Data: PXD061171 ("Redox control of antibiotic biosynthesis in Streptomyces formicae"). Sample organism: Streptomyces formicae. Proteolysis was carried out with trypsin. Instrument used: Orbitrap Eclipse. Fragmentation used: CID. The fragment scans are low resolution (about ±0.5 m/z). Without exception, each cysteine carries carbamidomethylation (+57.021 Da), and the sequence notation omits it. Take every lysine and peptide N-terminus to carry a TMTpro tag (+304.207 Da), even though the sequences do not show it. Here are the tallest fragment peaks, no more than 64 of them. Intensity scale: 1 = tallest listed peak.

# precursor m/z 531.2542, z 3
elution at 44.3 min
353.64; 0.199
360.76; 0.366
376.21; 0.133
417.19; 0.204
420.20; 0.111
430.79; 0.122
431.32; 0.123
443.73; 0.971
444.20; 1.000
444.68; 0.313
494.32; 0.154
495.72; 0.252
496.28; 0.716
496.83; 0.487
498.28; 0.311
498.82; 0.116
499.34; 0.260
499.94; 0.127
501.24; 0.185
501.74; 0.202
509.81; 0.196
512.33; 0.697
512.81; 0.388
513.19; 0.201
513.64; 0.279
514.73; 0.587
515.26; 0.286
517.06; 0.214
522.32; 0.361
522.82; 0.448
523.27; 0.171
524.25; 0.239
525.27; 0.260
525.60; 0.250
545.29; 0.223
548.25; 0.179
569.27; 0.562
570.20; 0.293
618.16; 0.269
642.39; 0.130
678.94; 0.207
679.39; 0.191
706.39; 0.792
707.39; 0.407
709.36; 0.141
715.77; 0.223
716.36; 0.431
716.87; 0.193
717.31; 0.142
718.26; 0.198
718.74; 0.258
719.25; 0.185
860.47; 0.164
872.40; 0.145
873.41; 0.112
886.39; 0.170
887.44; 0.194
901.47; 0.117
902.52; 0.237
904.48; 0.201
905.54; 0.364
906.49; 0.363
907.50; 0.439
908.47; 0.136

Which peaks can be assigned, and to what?
y3 +CYR	498.28
y4 +A	569.27
y7 +PGY	886.39
y7²⁺	444.20
y8²⁺ +D	501.24
b1 +A	376.21
b4 +SQD	706.39
b6 +PG	860.47
b6²⁺	430.79
b7²⁺ +Y	512.33
b10²⁺ +ACY	709.36
precursor-H2O³⁺	525.60
b4 isotope	707.39

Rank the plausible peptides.
ASQDPGYACYR, 0.99

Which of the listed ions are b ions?
b1, b4, b6, b7 and b10.

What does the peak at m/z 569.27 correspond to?
The ion observed at m/z 569.27 is y4. It represents the last 4 residues (ACYR), charge 1+.